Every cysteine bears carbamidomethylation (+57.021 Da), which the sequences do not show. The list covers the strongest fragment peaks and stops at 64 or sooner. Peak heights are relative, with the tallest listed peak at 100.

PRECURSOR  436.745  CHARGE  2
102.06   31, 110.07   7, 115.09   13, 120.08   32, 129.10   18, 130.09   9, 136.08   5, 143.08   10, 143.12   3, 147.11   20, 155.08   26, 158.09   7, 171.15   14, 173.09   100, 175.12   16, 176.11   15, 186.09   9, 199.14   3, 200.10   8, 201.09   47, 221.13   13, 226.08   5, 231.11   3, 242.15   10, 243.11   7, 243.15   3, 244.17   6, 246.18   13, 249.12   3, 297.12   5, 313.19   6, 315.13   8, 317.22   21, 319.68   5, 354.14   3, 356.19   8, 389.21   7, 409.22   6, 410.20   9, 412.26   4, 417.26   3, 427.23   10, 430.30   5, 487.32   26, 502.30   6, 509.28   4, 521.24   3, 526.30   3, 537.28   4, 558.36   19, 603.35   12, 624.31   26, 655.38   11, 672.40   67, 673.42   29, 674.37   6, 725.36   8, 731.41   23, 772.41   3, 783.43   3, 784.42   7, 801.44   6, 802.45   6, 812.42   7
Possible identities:
1. AENAGLAVK	99%
Mods: none
Molecular formula: C37H65N11O13
Calculated monoisotopic mass: 871.4763 Da
Bond coverage: 8 of 8
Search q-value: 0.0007
Neutral mass: 871.475 Da
Peak identities:
102.06   31 = immonium E, 110.07   7 = ?, 115.09   13 = ?, 120.08   32 = ?, 129.10   18 = y1-H2O, 130.09   9 = y1-NH3, 136.08   5 = ?, 143.08   10 = ?, 143.12   3 = ?, 147.11   20 = y1, 155.08   26 = ?, 158.09   7 = internal NA-CO, 171.15   14 = ?, 173.09   100 = a2, 175.12   16 = ?, 176.11   15 = ?, 186.09   9 = internal NA, 199.14   3 = ?, 200.10   8 = ?, 201.09   47 = b2, 221.13   13 = ?, 226.08   5 = ?, 231.11   3 = ?, 242.15   10 = internal AGL, 243.11   7 = internal NAG, 243.15   3 = ?, 244.17   6 = y5²⁺, 246.18   13 = y2, 249.12   3 = ?, 297.12   5 = b3-H2O, 313.19   6 = internal AGLA, 315.13   8 = b3, 317.22   21 = y3, 319.68   5 = ?, 354.14   3 = ?, 356.19   8 = internal NAGL, 389.21   7 = ?, 409.22   6 = ?, 410.20   9 = ?, 412.26   4 = ?, 417.26   3 = ?, 427.23   10 = ?, 430.30   5 = y4, 487.32   26 = y5, 502.30   6 = ?, 509.28   4 = ?, 521.24   3 = ?, 526.30   3 = ?, 537.28   4 = ?, 558.36   19 = y6, 603.35   12 = ?, 624.31   26 = ?, 655.38   11 = y7-NH3, 672.40   67 = y7, 673.42   29 = ?, 674.37   6 = ?, 725.36   8 = ?, 731.41   23 = ?, 772.41   3 = ?, 783.43   3 = y8-H2O, 784.42   7 = y8-NH3, 801.44   6 = y8, 802.45   6 = ?, 812.42   7 = ?

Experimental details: Species in the dataset: Homo sapiens and Burkholderia thailandensis. Recorded for this sample: extract: total lysate (input); fraction: gel band 9. Cleaved with trypsin. Instrument for these spectra: Q Exactive.